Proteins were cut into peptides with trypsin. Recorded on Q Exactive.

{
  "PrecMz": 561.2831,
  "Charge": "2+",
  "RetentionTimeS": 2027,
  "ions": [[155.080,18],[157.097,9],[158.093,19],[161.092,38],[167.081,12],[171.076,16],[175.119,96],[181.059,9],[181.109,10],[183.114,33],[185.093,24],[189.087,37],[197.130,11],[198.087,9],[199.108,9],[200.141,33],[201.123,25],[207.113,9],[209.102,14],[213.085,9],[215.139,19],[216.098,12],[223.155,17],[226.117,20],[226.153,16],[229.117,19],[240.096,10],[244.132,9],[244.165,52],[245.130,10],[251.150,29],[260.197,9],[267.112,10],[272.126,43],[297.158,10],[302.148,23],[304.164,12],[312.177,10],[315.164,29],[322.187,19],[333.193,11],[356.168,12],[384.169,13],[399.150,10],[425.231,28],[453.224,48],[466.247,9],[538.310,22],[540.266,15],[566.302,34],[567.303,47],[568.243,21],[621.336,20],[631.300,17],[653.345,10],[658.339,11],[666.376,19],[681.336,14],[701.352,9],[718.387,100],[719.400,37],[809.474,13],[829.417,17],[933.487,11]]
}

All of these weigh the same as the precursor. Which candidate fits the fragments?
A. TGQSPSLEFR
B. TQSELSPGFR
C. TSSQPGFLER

Final answer: C, TSSQPGFLER.

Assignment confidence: 99%
Labelled peaks:
ion	m/z
y1-NH3	158.093
a2	161.092
b2-H2O	171.076
y1	175.119
b2	189.087
internal PGF	302.148
y2	304.164
y5	621.336
y6-NH3	701.352
y6	718.387
y7-NH3	829.417
y8	933.487